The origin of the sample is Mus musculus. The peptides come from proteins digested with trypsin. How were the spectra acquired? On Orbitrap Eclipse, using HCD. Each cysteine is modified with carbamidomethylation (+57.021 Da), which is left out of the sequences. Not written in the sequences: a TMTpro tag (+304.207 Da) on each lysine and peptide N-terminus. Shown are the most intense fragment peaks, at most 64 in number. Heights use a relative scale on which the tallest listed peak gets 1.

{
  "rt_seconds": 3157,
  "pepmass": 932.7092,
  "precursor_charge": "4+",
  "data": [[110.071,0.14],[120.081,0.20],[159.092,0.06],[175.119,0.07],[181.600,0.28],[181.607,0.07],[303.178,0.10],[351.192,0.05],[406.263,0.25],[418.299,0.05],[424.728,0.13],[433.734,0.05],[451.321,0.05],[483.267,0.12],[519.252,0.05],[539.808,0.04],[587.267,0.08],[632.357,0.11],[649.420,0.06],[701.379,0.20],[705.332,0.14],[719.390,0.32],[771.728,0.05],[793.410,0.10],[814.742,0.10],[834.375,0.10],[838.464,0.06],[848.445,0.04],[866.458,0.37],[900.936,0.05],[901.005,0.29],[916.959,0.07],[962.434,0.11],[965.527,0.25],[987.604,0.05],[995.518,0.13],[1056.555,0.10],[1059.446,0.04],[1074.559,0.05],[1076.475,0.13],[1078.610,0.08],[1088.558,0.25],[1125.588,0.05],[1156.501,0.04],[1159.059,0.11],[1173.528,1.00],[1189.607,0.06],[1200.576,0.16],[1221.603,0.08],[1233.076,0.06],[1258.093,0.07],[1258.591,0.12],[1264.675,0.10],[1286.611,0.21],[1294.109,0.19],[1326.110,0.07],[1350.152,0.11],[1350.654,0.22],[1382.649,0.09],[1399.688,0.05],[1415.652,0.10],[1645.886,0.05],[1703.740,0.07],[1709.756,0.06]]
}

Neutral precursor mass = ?
First m/z − 1.00728, then × 4: 3726.808 Da.

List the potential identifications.
TPESFVLADM[Oxidation]PVRPEWHELPNQEWSEQR
ID confidence: firm, 99%

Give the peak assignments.
110.071 -> imm H | 120.081 -> imm F | 159.092 -> imm W | 175.119 -> y1 | 303.178 -> y2 | 406.263 -> b1 | 519.252 -> y4 | 587.267 -> y9(2+) | 632.357 -> b3 | 701.379 -> b4-H2O | 705.332 -> y5 | 719.390 -> b4 | 771.728 -> b17(3+) | 814.742 -> b18(3+) | 834.375 -> y6 | 838.464 -> a5 | 848.445 -> b5-H2O | 866.458 -> b5 | 962.434 -> y7 | 965.527 -> b6 | 995.518 -> b15(2+) | 1059.446 -> y8-NH3 | 1076.475 -> y8 | 1078.610 -> b7 | 1088.558 -> b16(2+) | 1156.501 -> y9-NH3 | 1159.059 -> y18(2+) | 1173.528 -> y9 | 1221.603 -> b18(2+) | 1264.675 -> b9 | 1286.611 -> y10 | 1415.652 -> y11

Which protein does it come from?
Tyrosine-protein phosphatase non-receptor type 12 (Ptpn12, P35831), residues 681 to 708.

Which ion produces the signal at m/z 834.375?
Peak m/z 834.375 -> y6: the last 6 residues (EWSEQR), charge 1+.

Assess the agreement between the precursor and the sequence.
theoretical_mz=932.7088; error=+0.4 ppm.